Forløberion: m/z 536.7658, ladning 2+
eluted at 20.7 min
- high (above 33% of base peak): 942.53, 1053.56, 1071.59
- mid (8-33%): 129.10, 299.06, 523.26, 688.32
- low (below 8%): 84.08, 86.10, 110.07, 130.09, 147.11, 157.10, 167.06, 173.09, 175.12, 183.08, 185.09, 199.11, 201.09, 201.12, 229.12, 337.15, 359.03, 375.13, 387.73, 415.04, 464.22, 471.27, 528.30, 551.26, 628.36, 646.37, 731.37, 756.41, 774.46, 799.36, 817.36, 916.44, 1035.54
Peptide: GVVEHSGTMR
Probability correct: 0.99
Modifications: none
Calculated mass: 1071.5131 Da
Precursor mass error: +3.7 ppm
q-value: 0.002
Order not fixed by the main ion series: G1-V2, G7-M9
Labelled peaks: a2+ (129.10), y6+ (688.32), y7+ (817.36), y8+ (916.44), y5+ (551.26), imm(H) (110.07), y1+ (175.12), b2+ (157.10), y7-H2O+ (799.36), y4+ (464.22)

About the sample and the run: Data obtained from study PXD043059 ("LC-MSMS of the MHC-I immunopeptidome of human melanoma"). The sample analysed here came from Homo sapiens. The peptides were measured without protease digestion. Instrument used: orbitrap.